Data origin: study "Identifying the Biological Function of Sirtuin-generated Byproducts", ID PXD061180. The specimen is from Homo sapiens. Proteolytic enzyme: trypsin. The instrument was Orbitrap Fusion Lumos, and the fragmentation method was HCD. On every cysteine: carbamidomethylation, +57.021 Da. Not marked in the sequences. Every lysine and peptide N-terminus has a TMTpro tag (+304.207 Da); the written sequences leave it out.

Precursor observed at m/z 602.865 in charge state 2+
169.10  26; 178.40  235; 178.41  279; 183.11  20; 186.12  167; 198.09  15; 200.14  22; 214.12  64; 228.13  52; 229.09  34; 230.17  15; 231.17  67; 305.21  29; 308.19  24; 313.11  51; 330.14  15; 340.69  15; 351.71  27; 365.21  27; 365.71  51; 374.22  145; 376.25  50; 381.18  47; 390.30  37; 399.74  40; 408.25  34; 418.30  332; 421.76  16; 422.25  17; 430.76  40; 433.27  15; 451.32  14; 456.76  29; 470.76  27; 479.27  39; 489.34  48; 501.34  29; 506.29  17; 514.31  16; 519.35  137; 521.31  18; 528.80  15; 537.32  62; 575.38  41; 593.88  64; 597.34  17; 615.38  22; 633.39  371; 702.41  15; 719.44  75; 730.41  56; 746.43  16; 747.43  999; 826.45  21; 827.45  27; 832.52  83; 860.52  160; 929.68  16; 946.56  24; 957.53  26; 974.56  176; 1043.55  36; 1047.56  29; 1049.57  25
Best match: ITNNINVL [firm]
Modifications: only the fixed ones
Formula: C47[13C]7H94N12[15N]2O16
Theoretical neutral mass: 1203.7148 Da
Explained intensity: 63%
Cleavages seen: 6 of 7
Taxon: Homo sapiens
Measured neutral mass: 1203.715 Da
Specificity: one end was not made by the enzyme
Peak labels:
231.17 y2
418.30 b1
519.35 b2
633.39 b3
747.43 b4
860.52 b5
974.56 b6
501.34 b2-H2O
615.38 b3-H2O
730.41 b4-NH3
957.53 b6-NH3
390.30 a1
719.44 a4
832.52 a5
946.56 a6
186.12 internal NV-CO
200.14 internal NI-CO
214.12 internal NV
228.13 internal NI
229.09 internal NN
330.14 internal TNN
305.21 intact tag